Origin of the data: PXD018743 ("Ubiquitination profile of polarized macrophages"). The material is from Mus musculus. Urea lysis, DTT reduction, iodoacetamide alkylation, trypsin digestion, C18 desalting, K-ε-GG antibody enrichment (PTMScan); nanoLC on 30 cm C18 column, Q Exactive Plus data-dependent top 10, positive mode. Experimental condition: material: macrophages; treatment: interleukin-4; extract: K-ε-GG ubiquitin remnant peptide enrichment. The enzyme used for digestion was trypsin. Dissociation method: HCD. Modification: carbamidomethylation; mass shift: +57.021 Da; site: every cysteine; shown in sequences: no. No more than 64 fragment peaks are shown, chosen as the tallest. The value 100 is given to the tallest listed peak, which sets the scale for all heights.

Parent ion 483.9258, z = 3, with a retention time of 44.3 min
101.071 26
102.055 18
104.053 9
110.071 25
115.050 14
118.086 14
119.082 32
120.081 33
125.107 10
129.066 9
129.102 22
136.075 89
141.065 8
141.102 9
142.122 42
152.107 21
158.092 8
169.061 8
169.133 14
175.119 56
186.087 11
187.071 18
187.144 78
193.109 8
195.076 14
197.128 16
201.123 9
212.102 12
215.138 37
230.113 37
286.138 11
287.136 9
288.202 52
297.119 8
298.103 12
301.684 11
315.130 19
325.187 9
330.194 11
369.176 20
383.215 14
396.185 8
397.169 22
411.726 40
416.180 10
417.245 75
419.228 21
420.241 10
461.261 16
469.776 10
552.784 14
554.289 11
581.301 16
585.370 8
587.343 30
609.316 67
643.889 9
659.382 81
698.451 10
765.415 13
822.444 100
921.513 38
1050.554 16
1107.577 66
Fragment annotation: 175.119: y1; 288.202: y2; 417.245: y3; 659.382: y4; 330.194: y4++; 822.444: y5; 411.726: y5++; 921.513: y6; 461.261: y6++; 1050.554: y7; 1107.577: y8; 554.289: y8++; 215.138: b2; 158.092: y1-NH3; 609.316: y9-H2O++; 197.128: b2-H2O; 325.187: b3-H2O; 187.144: a2; 169.061: internal GE-H2O; 186.087: internal QG; 187.071: internal GE; 212.102: internal TQ-H2O; 230.113: internal TQ; 286.138: internal GEV; 287.136: internal TQG; 297.119: internal QGE-H2O; 315.130: internal QGE; 416.180: internal TQGE; 101.071: imm. Q; 102.055: imm. E; 136.075: imm. Y
Peptide call: LTQGEVYK[GG]ELR
Probability: 0.99
Modified residues: a diglycine remnant of ubiquitin on K8
Molecular formula: C63H104N18O21
Precursor error: -4.7 ppm
Share of listed intensity explained: 67%
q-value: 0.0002
Species: Mus musculus
Order not shown by the fragments: L1-T2